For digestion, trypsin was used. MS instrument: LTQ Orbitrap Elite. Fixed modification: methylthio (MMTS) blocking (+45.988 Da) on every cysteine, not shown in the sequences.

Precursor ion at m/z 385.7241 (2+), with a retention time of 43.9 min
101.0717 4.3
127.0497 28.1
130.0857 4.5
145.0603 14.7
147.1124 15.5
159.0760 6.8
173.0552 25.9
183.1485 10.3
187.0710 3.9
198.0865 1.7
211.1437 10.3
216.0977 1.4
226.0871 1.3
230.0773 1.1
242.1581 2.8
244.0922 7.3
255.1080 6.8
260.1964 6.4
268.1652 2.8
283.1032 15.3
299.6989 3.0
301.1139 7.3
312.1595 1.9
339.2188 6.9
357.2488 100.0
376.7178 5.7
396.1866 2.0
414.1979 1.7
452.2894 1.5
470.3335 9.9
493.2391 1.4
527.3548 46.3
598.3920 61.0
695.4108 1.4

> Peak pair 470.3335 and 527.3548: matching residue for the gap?
Gap of 57.0213 observed, consistent with residue mass 57.0215 for glycine (G).

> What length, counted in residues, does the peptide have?
Number of residues: 8.

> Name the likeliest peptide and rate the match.
GDAGIPIK
Probability: 0.99
Close rivals: none close

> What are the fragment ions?
y_1 = 147.1124, y_2 = 260.1964, y_3 = 357.2488, y_4 = 470.3335, y_5 = 527.3548, y_6 = 598.3920, y_6^2 = 299.6989, b_2 = 173.0552, b_3 = 244.0922, b_4 = 301.1139, b_5 = 414.1979, y_1-NH3 = 130.0857, y_7-H2O = 695.4108, b_4-H2O = 283.1032, b_5-H2O = 396.1866, b_6-H2O = 493.2391, a_2 = 145.0603, a_3 = 216.0977, parent-H2O^2 = 376.7178, DA-CO internal = 159.0760, IP-CO internal = 183.1485, DA internal = 187.0710, IP internal = 211.1437, GIP internal = 268.1652